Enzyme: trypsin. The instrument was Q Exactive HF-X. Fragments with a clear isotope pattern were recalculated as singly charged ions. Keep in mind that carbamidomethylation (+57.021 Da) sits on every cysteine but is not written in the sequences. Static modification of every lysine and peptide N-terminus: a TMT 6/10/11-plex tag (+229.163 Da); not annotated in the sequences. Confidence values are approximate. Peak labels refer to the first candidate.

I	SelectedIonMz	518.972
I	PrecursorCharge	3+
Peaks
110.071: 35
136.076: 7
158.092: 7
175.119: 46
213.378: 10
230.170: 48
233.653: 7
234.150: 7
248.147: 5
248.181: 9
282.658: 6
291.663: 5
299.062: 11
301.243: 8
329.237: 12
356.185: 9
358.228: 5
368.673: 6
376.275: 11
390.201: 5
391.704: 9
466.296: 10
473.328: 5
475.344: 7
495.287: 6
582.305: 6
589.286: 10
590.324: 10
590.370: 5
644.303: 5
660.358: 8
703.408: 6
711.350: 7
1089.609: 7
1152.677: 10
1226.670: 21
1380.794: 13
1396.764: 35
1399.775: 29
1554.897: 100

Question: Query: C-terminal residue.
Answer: Arginine, symbol R.

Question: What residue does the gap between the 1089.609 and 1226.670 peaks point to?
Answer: Gap: 137.061 | Match: histidine (H) | Residue mass: 137.059

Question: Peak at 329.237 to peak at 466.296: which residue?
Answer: They sit 137.059 apart, and that matches histidine (H) (residue mass 137.059).

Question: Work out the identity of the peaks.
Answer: 175.119 y1 +R; 1089.609 y7; 1226.670 y8 +H; 329.237 b1 +V; 466.296 b2 +H; 233.653 b2^2; 1152.677 b6; 1380.794 b8 +LD; 158.092 y1-NH3; 301.243 a1; 1554.897 precursor; 110.071 H immonium; 230.170 intact tag

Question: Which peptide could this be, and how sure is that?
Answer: VHAEEKLDR (prob. 0.95)